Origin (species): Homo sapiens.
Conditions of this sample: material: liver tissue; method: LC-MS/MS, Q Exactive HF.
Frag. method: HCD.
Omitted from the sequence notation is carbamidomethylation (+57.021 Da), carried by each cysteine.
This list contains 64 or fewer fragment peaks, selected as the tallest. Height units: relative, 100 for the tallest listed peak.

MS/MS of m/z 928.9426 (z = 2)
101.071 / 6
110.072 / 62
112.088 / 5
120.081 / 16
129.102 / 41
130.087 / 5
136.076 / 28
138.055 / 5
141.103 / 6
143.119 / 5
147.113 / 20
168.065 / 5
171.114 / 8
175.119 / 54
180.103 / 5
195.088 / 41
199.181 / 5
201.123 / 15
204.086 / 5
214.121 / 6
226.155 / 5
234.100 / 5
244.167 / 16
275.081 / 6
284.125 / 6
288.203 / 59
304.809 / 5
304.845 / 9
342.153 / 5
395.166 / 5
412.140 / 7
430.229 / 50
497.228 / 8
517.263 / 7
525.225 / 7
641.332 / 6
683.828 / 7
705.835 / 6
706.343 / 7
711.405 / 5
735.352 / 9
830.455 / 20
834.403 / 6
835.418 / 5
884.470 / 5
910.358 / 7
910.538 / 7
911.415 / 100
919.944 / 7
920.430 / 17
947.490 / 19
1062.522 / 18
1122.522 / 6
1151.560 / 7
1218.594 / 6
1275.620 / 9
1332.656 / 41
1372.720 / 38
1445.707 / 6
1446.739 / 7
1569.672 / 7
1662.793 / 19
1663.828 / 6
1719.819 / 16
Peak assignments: 175.12: y1 +R, 288.20: y2 +I, 735.35: y6, 834.40: y7 +V, 947.49: y8 +L, 1062.52: y9 +D, 1218.59: y11 +GV, 1275.62: y12 +G, 1332.66: y13 +G, 1662.79: y16 +GCI, 1719.82: y17 +G, 195.09: b2 +HG, 412.14: b4 +GC, 525.23: b5 +I, 1122.52: b12, 1569.67: b16, 234.10: b3-H2O, 497.23: a5, 919.94: parent-H2O²⁺, 920.43: parent-NH3²⁺, 143.12: IG-CO internal, 171.11: IG internal, 201.12: VT internal, 275.08: GGC internal, 110.07: imm(H), 112.09: imm(R-NH3)
Candidates, best first: {"HGGCIGGGVDLVTACDIR": 0.99}
Modifications: only the fixed ones
Error: +2.0 ppm
Protein's organism: Homo sapiens
Observed mass: 1855.871 Da
Stretches of unproven order: G3-C4, G8-V9, T13-D16